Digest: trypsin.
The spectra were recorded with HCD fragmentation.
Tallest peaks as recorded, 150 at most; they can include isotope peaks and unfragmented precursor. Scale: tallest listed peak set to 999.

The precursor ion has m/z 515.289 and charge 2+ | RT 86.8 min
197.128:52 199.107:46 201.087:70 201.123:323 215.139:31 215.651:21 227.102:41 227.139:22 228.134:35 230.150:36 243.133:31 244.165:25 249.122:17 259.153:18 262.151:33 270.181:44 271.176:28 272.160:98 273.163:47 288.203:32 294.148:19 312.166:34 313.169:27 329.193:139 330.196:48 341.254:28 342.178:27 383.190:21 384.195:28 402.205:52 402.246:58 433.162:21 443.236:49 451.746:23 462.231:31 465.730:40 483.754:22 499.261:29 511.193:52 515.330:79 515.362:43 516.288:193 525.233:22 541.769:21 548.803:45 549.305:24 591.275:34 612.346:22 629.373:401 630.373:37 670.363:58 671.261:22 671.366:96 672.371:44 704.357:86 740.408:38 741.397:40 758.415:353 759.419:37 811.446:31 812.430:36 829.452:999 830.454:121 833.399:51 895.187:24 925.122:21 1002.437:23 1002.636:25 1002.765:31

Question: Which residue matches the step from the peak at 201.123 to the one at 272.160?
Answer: Gap: 71.037 | Match: alanine (A) | Residue mass: 71.037

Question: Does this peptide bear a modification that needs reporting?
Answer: No reportable modification.

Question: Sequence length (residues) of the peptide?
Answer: Number of residues: 9.

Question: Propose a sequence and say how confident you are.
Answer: SLAELNNIR - 0.99

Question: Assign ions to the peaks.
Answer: {"201.087": "int. AE", "201.123": "b2", "215.139": "int. EL-28", "228.134": "int. LN", "243.133": "int. EL", "244.165": "a3", "271.176": "y2-17", "272.160": "b3", "288.203": "y2", "342.178": "int. LNN", "383.190": "b4-18", "402.246": "y3", "499.261": "y4-17", "612.346": "y5-17", "629.373": "y5", "630.373": "y5 M+1", "740.408": "y6-18", "758.415": "y6", "759.419": "y6 M+1", "811.446": "y7-18", "812.430": "y7-17", "829.452": "y7", "830.454": "y7 M+1"}
Probably mixed in: TKELLNTANLNPGR [z=3] - b2 230.150, y3 329.193, y4 443.236, y6 670.363, y7 741.397